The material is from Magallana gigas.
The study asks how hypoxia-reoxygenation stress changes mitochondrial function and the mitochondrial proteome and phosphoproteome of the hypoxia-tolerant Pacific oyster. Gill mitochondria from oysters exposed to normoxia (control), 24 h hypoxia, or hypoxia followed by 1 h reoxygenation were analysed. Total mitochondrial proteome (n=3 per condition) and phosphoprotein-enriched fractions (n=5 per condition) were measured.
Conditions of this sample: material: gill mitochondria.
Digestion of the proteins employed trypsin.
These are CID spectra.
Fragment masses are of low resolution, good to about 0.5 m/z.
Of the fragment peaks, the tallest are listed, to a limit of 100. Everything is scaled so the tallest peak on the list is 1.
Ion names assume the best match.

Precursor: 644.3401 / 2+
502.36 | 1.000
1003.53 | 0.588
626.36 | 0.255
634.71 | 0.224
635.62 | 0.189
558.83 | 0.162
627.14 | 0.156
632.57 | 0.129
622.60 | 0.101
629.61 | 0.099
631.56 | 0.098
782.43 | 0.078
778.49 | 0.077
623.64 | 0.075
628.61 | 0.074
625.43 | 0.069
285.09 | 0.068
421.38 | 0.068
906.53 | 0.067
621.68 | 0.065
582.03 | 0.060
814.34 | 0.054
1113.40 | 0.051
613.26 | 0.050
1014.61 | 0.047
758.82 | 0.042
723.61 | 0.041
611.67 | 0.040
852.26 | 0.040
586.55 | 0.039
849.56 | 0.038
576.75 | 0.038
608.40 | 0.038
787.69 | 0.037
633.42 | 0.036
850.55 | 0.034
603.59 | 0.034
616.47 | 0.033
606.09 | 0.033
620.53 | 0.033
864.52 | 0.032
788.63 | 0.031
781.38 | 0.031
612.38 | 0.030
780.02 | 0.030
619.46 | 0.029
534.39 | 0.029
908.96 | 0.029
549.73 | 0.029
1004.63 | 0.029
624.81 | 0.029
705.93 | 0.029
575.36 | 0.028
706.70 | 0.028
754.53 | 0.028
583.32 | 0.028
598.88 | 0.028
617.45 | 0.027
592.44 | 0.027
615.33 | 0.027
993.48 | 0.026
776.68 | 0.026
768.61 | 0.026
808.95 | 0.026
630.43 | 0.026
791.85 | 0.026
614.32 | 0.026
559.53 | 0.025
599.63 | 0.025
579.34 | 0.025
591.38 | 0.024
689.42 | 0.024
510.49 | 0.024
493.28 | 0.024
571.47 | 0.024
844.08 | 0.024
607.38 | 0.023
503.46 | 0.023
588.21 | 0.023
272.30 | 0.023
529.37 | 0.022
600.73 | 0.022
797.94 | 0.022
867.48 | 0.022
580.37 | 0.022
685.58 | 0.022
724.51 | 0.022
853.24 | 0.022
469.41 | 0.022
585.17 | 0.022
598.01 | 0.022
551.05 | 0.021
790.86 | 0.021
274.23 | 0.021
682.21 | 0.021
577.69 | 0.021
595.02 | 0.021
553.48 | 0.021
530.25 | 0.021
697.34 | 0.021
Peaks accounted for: 274.23 (y2) | 502.36 (y9(2+)) | 534.39 (y4) | 558.83 (y10(2+)) | 631.56 (y5-18) | 632.57 (y5-17) | 633.42 (y5-17 13C) | 754.53 (b8) | 778.49 (y6) | 867.48 (b9) | 906.53 (y8) | 1003.53 (y9) | 1004.63 (y9 13C) | 1014.61 (b10)
Assignment: GNLPGAEDLFVR
Confidence: very high
Modifications: none | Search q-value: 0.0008